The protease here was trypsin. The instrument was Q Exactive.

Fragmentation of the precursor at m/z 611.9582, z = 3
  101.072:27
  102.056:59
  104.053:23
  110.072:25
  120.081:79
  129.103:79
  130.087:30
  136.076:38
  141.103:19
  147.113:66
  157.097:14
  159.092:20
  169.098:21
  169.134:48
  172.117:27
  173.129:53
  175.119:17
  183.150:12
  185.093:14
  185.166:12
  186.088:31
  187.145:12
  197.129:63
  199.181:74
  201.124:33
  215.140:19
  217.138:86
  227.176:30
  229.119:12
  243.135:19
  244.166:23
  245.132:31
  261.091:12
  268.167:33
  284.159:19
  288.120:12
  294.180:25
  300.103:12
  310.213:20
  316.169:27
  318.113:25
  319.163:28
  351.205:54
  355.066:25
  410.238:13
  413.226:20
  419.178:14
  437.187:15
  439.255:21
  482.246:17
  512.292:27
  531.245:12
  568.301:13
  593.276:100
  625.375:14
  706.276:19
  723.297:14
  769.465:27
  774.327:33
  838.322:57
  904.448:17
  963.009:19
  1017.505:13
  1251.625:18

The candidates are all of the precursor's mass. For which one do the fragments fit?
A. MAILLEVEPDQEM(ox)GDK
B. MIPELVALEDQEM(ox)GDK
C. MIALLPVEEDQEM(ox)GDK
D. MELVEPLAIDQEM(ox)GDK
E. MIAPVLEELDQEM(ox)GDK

Chosen: E (MIAPVLEELDQEM(ox)GDK). Match counts for b and y ions: 5 for A, 5 for B, 6 for C, 5 for D and 9 for E.

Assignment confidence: 0.99
Interpreted peaks: a2 217.138, y1-H2O 129.103, y1 147.113, immonium E 102.056, y7 838.322, int. APV 268.167, y7-CH4SO 774.327, b2 245.132, y1-NH3 130.087, y3 319.163, immonium Q 101.072, b5 512.292, b3 316.169, immonium M 104.053, int. PVLE 439.255, int. PVL 310.213, b4 413.226, y6-NH3 706.276, y6 723.297, b6 625.375, int. PVLEE 568.301, y5-CH4SO 531.245